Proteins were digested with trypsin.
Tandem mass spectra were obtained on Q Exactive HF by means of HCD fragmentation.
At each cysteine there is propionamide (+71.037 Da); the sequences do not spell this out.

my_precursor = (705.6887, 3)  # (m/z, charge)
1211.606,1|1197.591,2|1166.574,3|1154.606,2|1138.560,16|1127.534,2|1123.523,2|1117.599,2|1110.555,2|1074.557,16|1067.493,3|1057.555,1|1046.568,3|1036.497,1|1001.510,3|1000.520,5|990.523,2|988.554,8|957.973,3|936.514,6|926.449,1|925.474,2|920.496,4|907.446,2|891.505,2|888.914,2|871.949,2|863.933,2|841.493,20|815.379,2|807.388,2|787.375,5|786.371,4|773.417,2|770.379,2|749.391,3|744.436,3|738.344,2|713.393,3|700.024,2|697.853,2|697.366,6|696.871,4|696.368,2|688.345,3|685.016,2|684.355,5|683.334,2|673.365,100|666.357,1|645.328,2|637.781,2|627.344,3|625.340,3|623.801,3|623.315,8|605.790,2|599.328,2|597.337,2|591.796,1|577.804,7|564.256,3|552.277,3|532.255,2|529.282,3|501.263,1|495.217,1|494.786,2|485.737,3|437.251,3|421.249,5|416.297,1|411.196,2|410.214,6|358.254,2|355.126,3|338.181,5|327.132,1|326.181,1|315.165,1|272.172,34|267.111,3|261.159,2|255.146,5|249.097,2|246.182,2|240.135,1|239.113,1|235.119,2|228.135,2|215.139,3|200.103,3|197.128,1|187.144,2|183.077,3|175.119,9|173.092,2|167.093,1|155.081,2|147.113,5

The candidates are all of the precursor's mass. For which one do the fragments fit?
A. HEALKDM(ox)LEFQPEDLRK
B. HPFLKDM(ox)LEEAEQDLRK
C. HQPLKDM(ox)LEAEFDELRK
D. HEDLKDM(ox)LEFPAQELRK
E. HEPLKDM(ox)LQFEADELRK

Final answer: D, HEDLKDM(ox)LEFPAQELRK. b and y ions matched in the spectrum: 3 for A, 4 for B, 3 for C, 14 for D and 3 for E.

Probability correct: 99%
Peak identities:
147.113	y1
416.297	y3
744.436	y6
841.493	y7
421.249	y7++
988.554	y8
494.786	y8++
1117.599	y9
267.111	b2
495.217	b4
623.315	b5
738.344	b6
564.256	b9++
637.781	b10++
249.097	b2-H2O
239.113	a2
684.355	prec-CH4SO+++
700.024	prec-NH3+++